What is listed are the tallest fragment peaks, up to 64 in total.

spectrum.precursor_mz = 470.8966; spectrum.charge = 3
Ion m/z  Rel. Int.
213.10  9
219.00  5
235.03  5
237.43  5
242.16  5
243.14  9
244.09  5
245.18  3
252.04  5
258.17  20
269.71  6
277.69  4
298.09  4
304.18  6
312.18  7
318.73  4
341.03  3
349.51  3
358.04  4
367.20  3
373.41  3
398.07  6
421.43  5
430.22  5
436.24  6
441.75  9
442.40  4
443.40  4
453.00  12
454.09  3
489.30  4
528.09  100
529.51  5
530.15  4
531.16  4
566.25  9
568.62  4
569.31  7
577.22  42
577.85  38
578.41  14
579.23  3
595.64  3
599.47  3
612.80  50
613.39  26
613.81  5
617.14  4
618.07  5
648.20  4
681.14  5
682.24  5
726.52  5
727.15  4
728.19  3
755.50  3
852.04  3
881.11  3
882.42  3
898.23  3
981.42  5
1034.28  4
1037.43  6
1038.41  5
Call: DAAVGDRFQFER
Conf.: almost certain
Formula: C61H91N19O20 | Mass error: -0.6 ppm | Intensity explained: 41%
Peak identities:
b3+: 258.17
y2+: 304.18
y6++: 441.75
y8++: 528.09
y9++: 577.22
y10++: 612.80
y6+: 882.42

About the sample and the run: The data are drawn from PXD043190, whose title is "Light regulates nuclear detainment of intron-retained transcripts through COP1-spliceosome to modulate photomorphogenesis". organism=Arabidopsis thaliana. Sample details: genotype: DCS5 overexpression (YFP tag); treatment: immunoprecipitation bait DCS5 (YFP tag). The protein sample was treated with trypsin for digestion. Recorded with HCD fragmentation (instrument: Orbitrap Fusion). Fragment m/z values are accurate only to about 0.5.